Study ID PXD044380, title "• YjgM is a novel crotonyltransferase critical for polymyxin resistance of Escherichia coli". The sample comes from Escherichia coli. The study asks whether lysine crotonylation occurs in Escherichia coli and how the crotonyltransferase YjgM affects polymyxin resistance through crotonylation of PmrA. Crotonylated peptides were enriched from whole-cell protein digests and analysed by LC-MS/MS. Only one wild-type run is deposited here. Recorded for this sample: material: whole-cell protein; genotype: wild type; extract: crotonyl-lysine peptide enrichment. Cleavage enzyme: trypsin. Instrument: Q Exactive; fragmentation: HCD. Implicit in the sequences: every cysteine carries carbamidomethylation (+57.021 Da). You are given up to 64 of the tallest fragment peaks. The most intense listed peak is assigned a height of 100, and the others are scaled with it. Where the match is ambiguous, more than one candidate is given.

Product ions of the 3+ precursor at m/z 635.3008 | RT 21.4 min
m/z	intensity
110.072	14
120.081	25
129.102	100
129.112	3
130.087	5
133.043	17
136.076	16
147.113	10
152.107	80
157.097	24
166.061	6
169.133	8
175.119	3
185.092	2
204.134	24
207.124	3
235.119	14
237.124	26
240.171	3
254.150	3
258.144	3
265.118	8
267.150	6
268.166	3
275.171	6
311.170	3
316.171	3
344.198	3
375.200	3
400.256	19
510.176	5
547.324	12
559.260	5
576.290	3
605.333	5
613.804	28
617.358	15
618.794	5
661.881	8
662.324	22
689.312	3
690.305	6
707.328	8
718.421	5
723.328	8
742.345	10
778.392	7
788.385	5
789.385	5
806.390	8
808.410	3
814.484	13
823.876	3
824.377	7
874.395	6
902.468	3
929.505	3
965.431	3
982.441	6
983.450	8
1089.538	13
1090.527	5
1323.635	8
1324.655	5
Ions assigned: 147.11 [y1 +K], 204.13 [y2 +G], 400.26 [y3 +K(cr)], 547.32 [y4 +F], 814.48 [y7 +GPL], 929.51 [y8 +D], 1089.54 [y9 +C], 613.80 [y10 2+ +H], 1323.64 [y11 +P], 662.32 [y11 2+], 742.35 [y12 2+ +C], 823.88 [y13 2+ +Y], 874.40 [y14 2+ +T], 157.10 [b2 +GV], 258.14 [b3 +T], 130.09 [y1-NH3], 129.10 [a2], 207.12 [internal PH-CO], 235.12 [internal PH], 237.12 [internal TY-CO], 254.15 [internal K(cr)G], 265.12 [internal TY], 268.17 [internal GPL], 344.20 [internal FK(cr)], 510.18 [internal PHCD], 110.07 [Imm-H], 120.08 [Imm-F], 133.04 [Imm-C(cam)], 136.08 [Imm-Y]
Likeliest peptide: GVTYCPHCDGPLFK(cr)GK
Match probability: 99%
Not ruled out: none in contention
Mods: crotonylation on K14
Precursor error: +2.6 ppm
Share of listed intensity explained: 63%
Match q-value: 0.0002
Organism: Escherichia coli
Stretches of unproven order: G1-V2, G10-L12